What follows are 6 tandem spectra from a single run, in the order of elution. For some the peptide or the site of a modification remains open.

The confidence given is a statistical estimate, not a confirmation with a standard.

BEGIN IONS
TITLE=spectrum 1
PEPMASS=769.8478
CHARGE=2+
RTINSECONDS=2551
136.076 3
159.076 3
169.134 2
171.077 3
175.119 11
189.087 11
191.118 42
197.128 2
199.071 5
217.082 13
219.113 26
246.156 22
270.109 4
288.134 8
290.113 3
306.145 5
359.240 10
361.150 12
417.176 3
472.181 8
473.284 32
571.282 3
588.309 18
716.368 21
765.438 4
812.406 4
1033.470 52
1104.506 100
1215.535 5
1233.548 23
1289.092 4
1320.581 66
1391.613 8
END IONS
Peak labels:
imm. Y	136.076
int(AS)	159.076
y(1)	175.119
int(SE-CO)	189.087
a(2)	191.118
int(SE-H2O)	199.071
int(SE)	217.082
b(2)	219.113
y(2)	246.156
b(3)-H2O	288.134
b(3)	306.145
y(3)	359.240
b(4)-H2O	417.176
y(4)	473.284
y(5)-NH3	571.282
y(5)	588.309
y(6)	716.368
y(9)	1033.470
y(10)	1104.506
y(11)-H2O	1215.535
y(11)	1233.548
y(12)	1320.581
y(13)	1391.613
Match: FASEAN(-nh3)GYQDNIAR
Probability correct: 70%
Close rivals: nothing close

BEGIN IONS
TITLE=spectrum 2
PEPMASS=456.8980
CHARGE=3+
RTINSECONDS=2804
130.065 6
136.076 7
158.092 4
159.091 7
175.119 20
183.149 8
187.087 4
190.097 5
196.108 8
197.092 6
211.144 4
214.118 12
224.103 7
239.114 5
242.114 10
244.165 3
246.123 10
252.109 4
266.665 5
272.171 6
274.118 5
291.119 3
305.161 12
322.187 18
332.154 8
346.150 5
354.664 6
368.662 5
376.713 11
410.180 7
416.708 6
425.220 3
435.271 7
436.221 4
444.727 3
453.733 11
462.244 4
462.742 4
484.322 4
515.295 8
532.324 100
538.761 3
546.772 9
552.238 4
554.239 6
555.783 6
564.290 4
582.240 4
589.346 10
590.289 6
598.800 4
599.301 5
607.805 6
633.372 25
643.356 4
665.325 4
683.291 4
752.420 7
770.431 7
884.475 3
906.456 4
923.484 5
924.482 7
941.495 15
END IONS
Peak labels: none made
Match: no confident match

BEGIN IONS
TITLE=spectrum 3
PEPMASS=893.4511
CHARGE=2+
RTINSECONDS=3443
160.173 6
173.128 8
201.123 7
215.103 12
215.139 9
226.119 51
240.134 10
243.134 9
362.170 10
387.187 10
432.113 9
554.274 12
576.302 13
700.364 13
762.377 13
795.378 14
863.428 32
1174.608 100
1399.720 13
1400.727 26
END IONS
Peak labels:
a(2)	173.128
b(2)	201.123
int(TI)	215.139
int(PQ)	226.119
b(3)-H2O	240.134
b(4)	387.187
y(5)	576.302
y(12)++	700.364
y(6)	762.377
y(7)	863.428
y(10)	1174.608
y(12)	1399.720
Match: VTGEPQPTITWTK(fo)DGK
Probability correct: 40%
Close rivals: nothing close

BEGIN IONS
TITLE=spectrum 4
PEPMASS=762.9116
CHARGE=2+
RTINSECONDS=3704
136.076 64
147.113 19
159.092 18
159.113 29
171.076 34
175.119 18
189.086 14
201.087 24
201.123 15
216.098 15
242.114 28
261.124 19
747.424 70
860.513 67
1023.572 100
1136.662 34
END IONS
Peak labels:
imm. Y	136.076
y(1)	147.113
b(2)-H2O	171.076
b(2)	189.086
int(AE)	201.087
b(3)-H2O	242.114
y(6)	747.424
y(7)	860.513
y(8)	1023.572
y(9)	1136.662
Match: STAELYLTTK(fo)EIK
Probability correct: 80%
Close rivals: nothing close

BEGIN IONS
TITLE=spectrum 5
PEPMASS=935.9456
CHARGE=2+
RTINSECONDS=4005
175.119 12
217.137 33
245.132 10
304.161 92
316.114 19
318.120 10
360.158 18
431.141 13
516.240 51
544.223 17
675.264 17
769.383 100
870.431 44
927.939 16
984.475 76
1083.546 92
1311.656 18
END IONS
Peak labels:
y(1)	175.119
a(2)	217.137
b(2)	245.132
y(2)	304.161
int(DAE)	316.114
b(3)	360.158
int(DAED)	431.141
y(4)	516.240
b(6)	675.264
y(6)	769.383
y(7)	870.431
y(8)	984.475
y(9)	1083.546
y(11)	1311.656
Match: MLDAEDIVNTPK(fo)PDER
Probability correct: 90%
Close rivals: nothing close

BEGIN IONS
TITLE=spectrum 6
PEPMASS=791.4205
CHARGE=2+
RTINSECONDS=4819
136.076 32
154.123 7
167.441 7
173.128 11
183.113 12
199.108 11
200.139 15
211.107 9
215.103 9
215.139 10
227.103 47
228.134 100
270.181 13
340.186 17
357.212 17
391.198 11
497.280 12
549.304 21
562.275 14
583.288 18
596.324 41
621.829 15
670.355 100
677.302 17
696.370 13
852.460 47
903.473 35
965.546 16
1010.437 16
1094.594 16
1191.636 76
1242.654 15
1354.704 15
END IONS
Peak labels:
imm. Y	136.076
int(PE-CO)	199.108
a(2)	200.139
b(2)-NH3	211.107
int(PE)	227.103
b(2)	228.134
int(IK(fo))	270.181
int(PEI)	340.186
int(K(fo)LS)	357.212
b(3)	391.198
y(4)	583.288
y(9)++	596.324
y(5)	696.370
y(6)	852.460
y(7)	965.546
y(8)	1094.594
y(9)	1191.636
y(10)	1354.704
Match: INYPEIK(fo)LSWYK
Probability correct: 90%
Close rivals: nothing close

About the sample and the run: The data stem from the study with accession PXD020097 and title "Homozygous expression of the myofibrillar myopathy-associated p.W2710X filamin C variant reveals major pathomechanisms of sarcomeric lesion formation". Organism: Mus musculus. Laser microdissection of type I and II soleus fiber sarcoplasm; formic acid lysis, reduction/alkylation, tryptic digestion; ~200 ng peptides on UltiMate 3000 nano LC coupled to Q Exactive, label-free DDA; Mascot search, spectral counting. Sample conditions: material: soleus muscle fiber sarcoplasm, laser-microdissected; extract: tryptic digest. enzyme=trypsin. What were the spectra measured on? Q Exactive.